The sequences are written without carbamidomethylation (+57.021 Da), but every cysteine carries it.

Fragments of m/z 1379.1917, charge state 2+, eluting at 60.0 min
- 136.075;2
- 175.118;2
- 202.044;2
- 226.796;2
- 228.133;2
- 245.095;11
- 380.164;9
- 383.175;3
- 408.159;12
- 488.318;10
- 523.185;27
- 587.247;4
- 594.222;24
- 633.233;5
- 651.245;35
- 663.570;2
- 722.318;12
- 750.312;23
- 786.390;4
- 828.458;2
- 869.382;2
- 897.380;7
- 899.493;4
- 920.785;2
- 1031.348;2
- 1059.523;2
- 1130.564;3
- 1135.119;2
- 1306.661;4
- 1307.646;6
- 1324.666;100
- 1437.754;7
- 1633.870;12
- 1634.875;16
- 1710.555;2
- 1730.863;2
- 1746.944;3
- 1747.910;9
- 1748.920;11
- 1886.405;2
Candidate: [Acetyl]-MAYDAGVFINPVIPPACAPQDTLVR
Estimated confidence: very likely
Modified residues: acetylation on the N-terminus | Chemical formula: C124H193N31O36S2 | Monoisotopic mass: 2756.3666 Da | Mass error: +0.8 ppm | Bond coverage: 17 of 24 | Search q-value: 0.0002 | Neutral mass: 2756.369 Da | Stretches of unproven order: M1-A2, P11-V12, P19-D21, T22-V24
Fragment ions: Imm-Y = 136.075; y1 = 175.118; IN internal = 228.133; b2 = 245.095; a3 = 380.164; b3 = 408.159; y4 = 488.318; b4 = 523.185; b5 = 594.222; b6-H2O = 633.233; b6 = 651.245; a7 = 722.318; b7 = 750.312; y7 = 828.458; a8 = 869.382; b8 = 897.380; y8 = 899.493; y9 = 1059.523; y10 = 1130.564; y12-H2O = 1306.661; y12-NH3 = 1307.646; y12 = 1324.666; y13 = 1437.754; y15 = 1633.870; y15 M+1 = 1634.875; y16 = 1747.910; y16 M+1 = 1748.920

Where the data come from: The sample comes from Prevotella intermedia ATCC 25611 = DSM 20706. The sample: strain: ATCC 25611; medium: brain-heart infusion and tryptic soy broth with hemin, vitamin K and cysteine; time: 24 h growth. enzyme=trypsin. Measurements were performed with Orbitrap Fusion Lumos as the instrument.